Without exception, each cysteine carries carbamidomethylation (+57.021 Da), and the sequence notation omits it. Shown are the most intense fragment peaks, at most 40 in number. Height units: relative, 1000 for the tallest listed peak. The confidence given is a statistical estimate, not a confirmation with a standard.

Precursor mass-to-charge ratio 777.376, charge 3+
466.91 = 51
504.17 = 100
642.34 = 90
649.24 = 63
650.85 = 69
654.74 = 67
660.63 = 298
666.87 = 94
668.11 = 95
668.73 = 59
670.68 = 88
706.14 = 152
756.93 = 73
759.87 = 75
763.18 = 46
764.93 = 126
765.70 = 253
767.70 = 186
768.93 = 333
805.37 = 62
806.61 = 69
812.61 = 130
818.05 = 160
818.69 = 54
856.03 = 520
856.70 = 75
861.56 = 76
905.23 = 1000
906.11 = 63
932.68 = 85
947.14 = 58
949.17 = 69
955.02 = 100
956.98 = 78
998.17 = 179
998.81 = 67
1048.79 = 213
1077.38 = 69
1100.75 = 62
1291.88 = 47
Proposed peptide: YATSVSSGS(ph)AGDLNRPLAAGSLR - 55% or YATSVSSGSAGDLNRPLAAGS(ph)LR - 35%
Fragment annotation for the first candidate: 504.17 = b5-18, 642.34 = y12^2, 666.87 = y21-98^3, 670.68 = y13^2, 706.14 = y14^2, 764.93 = b15-18^2, 768.93 = y16-98^2, 812.61 = y17-98^2, 818.05 = y16^2, 856.03 = y18-98^2, 861.56 = y17^2, 905.23 = y18^2, 949.17 = y20-98^2, 998.17 = y20^2, 1048.79 = y21^2

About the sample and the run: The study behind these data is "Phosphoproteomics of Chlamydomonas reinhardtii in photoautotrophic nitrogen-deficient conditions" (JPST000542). The study asks which phosphorylation events depend on the kinase TAR1 in Chlamydomonas reinhardtii under photoautotrophic nitrogen-deficient conditions with air containing 5% CO2. Wild type, the tar1-1 mutant and a third line (C1, probably a complemented line) were sampled at 0, 0.5 and 6 h, with four replicates each, for phosphoproteomics. The sample: organism: Chlamydomonas reinhardtii; material: cells; genotype: wild type; medium: photoautotrophic, nitrogen-deficient, air with 5% CO2. Digest: trypsin. Note that the instrument was LTQ Orbitrap. Fragment masses are of low resolution, good to about 0.5 m/z.